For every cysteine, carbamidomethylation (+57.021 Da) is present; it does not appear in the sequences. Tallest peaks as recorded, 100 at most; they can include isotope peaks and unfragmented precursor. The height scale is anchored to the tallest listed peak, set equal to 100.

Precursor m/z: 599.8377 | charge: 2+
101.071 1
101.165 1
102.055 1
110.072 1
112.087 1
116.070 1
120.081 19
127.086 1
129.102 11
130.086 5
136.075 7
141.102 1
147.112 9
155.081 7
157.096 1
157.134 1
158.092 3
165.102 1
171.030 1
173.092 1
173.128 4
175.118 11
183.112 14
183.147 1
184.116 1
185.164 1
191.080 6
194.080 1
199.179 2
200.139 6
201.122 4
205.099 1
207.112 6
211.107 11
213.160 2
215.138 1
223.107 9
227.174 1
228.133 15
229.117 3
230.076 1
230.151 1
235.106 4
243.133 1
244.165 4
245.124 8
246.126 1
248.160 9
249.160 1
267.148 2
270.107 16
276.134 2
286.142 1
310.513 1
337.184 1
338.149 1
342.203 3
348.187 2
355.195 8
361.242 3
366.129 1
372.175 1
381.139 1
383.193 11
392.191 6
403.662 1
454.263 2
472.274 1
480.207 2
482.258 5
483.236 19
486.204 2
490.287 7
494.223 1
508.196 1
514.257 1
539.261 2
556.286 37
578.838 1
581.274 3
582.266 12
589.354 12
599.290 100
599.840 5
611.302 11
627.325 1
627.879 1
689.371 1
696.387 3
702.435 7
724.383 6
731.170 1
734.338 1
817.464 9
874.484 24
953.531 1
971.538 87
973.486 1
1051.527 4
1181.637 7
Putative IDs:
1) LNPGDIVELTK - confident, 99%
Chemical formula: C53H91N13O18
Monoisotopic mass: 1197.6605 Da
Precursor mass error: +0.3 ppm
Share of listed intensity explained: 42%
Organism: Homo sapiens
Neutral mass: 1197.661 Da
Order not shown by the fragments: L1-N2
Peaks accounted for: 147.11 (y1); 248.16 (y2); 361.24 (y3); 490.29 (y4); 589.35 (y5); 702.44 (y6); 817.46 (y7); 874.48 (y8); 971.54 (y9); 228.13 (b2); 129.10 (y1-H2O); 130.09 (y1-NH3); 230.15 (y2-H2O); 472.27 (y4-H2O); 953.53 (y9-H2O); 211.11 (b2-NH3); 480.21 (b5-NH3); 200.14 (a2); 599.84 (parent 2+); 270.11 (int(PGD)); 342.20 (int(IVE)); 383.19 (int(PGDI)); 482.26 (int(PGDIV)); 611.30 (int(PGDIVE)); 102.06 (Imm-E)

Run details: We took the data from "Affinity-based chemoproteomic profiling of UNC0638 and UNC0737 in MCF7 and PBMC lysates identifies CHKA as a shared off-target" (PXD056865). The sample originates from Homo sapiens. The sample: strain: peripheral blood mononuclear cells; material: whole cell lysate; extract: affinity pull-down on immobilised UNC0965 (biotinylated UNC0638). Digest: trypsin. Mass spectrometer used: Q Exactive. Multiply charged fragments may be listed at their singly charged m/z, since the data were charge-deconvoluted.